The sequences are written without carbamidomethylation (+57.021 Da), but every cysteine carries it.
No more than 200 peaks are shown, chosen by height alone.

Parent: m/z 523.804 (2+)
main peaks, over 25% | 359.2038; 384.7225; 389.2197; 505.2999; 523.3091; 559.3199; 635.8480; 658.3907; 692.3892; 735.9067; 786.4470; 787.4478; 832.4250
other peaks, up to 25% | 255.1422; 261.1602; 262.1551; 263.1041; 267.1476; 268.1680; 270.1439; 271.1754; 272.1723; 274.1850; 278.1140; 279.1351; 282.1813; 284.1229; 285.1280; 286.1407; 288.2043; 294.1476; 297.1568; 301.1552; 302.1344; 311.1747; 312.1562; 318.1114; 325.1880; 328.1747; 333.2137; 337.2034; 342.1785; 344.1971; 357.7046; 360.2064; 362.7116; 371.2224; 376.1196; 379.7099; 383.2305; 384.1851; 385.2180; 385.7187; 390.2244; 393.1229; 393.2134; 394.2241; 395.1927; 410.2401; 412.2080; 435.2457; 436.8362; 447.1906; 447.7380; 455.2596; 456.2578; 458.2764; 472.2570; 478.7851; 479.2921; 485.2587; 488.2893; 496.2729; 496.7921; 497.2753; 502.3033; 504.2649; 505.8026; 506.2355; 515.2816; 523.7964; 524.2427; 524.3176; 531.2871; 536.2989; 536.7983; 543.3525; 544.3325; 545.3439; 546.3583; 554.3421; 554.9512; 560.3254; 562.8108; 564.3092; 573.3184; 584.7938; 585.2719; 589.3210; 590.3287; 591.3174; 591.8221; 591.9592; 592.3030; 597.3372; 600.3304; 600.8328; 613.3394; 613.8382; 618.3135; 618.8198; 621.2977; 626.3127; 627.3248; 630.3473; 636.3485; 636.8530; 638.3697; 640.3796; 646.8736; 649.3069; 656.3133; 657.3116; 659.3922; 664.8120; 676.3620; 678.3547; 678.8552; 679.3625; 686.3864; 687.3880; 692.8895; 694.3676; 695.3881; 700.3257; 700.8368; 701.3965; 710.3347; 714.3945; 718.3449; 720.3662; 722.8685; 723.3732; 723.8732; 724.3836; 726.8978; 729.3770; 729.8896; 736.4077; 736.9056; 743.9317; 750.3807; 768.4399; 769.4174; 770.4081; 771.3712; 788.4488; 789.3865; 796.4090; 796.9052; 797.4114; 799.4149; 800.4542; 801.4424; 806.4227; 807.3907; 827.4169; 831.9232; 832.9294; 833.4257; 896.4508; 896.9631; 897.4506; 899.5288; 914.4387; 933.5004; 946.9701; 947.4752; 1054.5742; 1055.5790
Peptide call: FIQVTVPSR - 99%
PTMs: none
Molecular formula: C48H79N13O13
Matched intensity: 35%
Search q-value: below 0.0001
From protein: Glucosylglycerol-phosphate synthase (otsAB, Q1DD22)
Protein's organism: Myxococcus xanthus
Precursor neutral mass: 1045.593 Da
Identified fragments: 786.45 y(7), 559.32 y(5), 658.39 y(6), 359.20 y(3), 384.72 y(7)-H2O^2, 787.45 y(7) 13C, 389.22 b(3), 769.42 y(7)-NH3, 261.16 b(2), 458.28 y(4), 385.22 y(7)-NH3^2, 659.39 y(6) 13C, 560.33 y(5) 13C, 342.18 y(3)-NH3, 360.21 y(3) 13C, 768.44 b(7)-NH3, 262.16 y(2), 788.45 y(7) 13C2, 385.72 y(7)-NH3^2 13C, 899.53 y(8), 488.29 b(4), 390.22 b(3) 13C, 640.38 y(6)-H2O

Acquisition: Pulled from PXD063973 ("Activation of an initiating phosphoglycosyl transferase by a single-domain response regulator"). The sample analysed here came from Myxococcus xanthus DK 1622. Sample conditions: strain: DK1622 background; material: cells. Digestion enzyme: trypsin. MS instrument: Orbitrap Exploris 480 | fragmentation: HCD.